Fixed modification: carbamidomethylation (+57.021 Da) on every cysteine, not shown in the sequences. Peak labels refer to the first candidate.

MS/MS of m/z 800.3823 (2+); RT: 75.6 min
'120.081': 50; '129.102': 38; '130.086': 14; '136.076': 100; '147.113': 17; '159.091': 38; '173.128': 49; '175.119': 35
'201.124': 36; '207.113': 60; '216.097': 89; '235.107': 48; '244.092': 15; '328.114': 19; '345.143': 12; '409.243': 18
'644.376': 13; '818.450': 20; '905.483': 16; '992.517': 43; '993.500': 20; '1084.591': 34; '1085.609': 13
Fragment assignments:
- imm(F), 120.081
- y1-H2O, 129.102
- y1-NH3, 130.086
- imm(Y), 136.076
- y1, 147.113
- b2, 216.097
- internal NE, 244.092
- b3-NH3, 328.114
- b3, 345.143
- y3, 409.243
Proposed sequence: TNEFLDDQDLYVK
Confidence: probable
Chemical formula: C71H106N16O26; Calculated mass: 1598.7464 Da; Mass error: +2.3 ppm; Intensity explained: 47%; Bonds covered: 4 of 12; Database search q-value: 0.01; Measured neutral mass: 1598.750 Da

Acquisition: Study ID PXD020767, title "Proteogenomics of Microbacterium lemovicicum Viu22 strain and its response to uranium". The sample is from Microbacterium sp. LEw-1055. The sample: strain: Viu22. The proteins were cleaved with trypsin. Spectrometer: Q Exactive HF.